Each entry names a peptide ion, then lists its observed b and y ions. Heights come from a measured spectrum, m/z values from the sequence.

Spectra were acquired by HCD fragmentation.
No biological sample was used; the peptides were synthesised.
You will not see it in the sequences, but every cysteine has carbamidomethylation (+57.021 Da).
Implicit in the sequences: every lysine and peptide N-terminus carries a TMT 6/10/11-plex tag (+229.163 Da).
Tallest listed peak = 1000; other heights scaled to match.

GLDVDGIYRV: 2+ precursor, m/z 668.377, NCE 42
Mz:118.086 rel:20 annotation:y1; Mz:274.187 rel:70 annotation:y2; Mz:287.192 rel:240 annotation:b1; Mz:400.276 rel:170 annotation:b2; Mz:437.251 rel:50 annotation:y3; Mz:515.303 rel:860 annotation:b3;
Mz:550.335 rel:20 annotation:y4; Mz:607.356 rel:1000 annotation:y5; Mz:609.838 rel:70 annotation:b9++; Mz:614.371 rel:210 annotation:b4; Mz:722.383 rel:260 annotation:y6; Mz:729.398 rel:670 annotation:b5;
Mz:786.419 rel:810 annotation:b6; Mz:821.452 rel:240 annotation:y7; Mz:899.504 rel:210 annotation:b7; Mz:936.479 rel:50 annotation:y8; Mz:1062.567 rel:60 annotation:b8

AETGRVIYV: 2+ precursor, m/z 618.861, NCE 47
Mz:118.086 rel:48 annotation:y1; Mz:281.150 rel:339 annotation:y2; Mz:301.207 rel:484 annotation:b1; Mz:372.714 rel:1000 annotation:b5++; Mz:422.248 rel:97 annotation:b6++; Mz:430.250 rel:742 annotation:b2;
Mz:478.790 rel:81 annotation:b7++; Mz:531.298 rel:403 annotation:b3; Mz:560.322 rel:97 annotation:b8++; Mz:588.319 rel:468 annotation:b4; Mz:649.403 rel:32 annotation:y5; Mz:706.425 rel:65 annotation:y6;
Mz:807.472 rel:145 annotation:y7; Mz:843.489 rel:16 annotation:b6; Mz:936.515 rel:97 annotation:y8

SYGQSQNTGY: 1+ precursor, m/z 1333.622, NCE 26
Mz:317.202 rel:110 annotation:b1; Mz:480.266 rel:270 annotation:b2; Mz:537.287 rel:130 annotation:b3; Mz:582.252 rel:20 annotation:y5; Mz:665.346 rel:700 annotation:b4; Mz:669.284 rel:30 annotation:y6;
Mz:752.378 rel:440 annotation:b5; Mz:854.364 rel:70 annotation:y8; Mz:880.436 rel:750 annotation:b6; Mz:994.479 rel:870 annotation:b7; Mz:1017.427 rel:210 annotation:y9; Mz:1095.527 rel:1000 annotation:b8;
Mz:1152.548 rel:550 annotation:b9

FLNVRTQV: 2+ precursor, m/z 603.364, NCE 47
Mz:118.086 rel:40 annotation:y1; Mz:246.145 rel:30 annotation:y2; Mz:347.193 rel:40 annotation:y3; Mz:377.239 rel:820 annotation:b1; Mz:430.271 rel:100 annotation:b5++; Mz:490.323 rel:610 annotation:b2;
Mz:503.294 rel:130 annotation:y4; Mz:544.824 rel:20 annotation:b7++; Mz:602.362 rel:70 annotation:y5; Mz:604.366 rel:1000 annotation:b3; Mz:703.434 rel:240 annotation:b4; Mz:716.405 rel:70 annotation:y6;
Mz:829.489 rel:90 annotation:y7